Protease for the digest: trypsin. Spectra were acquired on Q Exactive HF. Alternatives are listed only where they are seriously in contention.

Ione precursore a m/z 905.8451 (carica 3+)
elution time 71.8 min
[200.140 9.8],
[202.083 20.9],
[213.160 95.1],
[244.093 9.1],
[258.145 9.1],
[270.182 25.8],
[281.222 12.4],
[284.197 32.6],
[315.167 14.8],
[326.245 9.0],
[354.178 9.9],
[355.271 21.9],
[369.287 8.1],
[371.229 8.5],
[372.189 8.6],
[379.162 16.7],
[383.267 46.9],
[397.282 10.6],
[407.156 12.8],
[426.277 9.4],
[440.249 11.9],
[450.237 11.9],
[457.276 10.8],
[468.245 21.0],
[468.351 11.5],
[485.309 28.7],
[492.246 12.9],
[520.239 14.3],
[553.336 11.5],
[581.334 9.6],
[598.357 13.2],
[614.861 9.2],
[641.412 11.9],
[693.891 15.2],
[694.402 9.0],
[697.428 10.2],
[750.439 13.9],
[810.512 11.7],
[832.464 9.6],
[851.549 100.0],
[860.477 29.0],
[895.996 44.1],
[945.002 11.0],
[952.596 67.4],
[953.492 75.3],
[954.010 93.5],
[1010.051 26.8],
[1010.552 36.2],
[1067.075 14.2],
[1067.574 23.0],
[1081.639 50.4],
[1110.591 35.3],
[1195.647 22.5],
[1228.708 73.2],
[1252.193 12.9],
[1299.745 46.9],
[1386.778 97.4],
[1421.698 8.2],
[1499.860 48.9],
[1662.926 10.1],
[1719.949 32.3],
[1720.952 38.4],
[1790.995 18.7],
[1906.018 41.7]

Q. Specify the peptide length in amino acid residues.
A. 26 amino acid residues.

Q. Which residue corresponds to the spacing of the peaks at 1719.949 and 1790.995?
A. The gap equals 71.046 and corresponds to alanine (A), which has a residue mass of 71.037.

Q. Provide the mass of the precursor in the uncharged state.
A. 2714.513 Da; that is (m/z − 1.00728) times 3.

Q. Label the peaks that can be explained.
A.
- y5, 485.309
- y6, 641.412
- y8, 851.549
- y8 2+, 426.277
- y9, 952.596
- y10, 1081.639
- y11, 1228.708
- y11 2+, 614.861
- y12, 1299.745
- y13, 1386.778
- y13 2+, 693.891
- y14, 1499.860
- y14 2+, 750.439
- y15, 1662.926
- y16, 1719.949
- y16 2+, 860.477
- y17, 1790.995
- y17 2+, 895.996
- y18, 1906.018
- y19 2+, 1010.051
- y20 2+, 1067.075
- y21 2+, 1110.591
- y23 2+, 1195.647
- y24 2+, 1252.193
- b2, 213.160
- b3, 326.245
- b4, 383.267
- b7, 697.428
- b8, 810.512
- y4-NH3, 371.229
- y18-NH3 2+, 945.002
- a4, 355.271
- internal SN, 202.083
- internal N[Deamidated]AG, 244.093
- internal GLS, 258.145
- internal VLG, 270.182
- internal LGL, 284.197
- internal LSN, 315.167
- internal GLSN, 372.189
- internal N[Deamidated]AGY, 407.156
- y19 2+ 13C, 1010.552
- y20 2+ 13C, 1067.574
- y16 13C, 1720.952

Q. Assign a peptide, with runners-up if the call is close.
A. IVLGLSNIN[Deamidated]AGYLSAFETPLRPGALK (prob. 99%)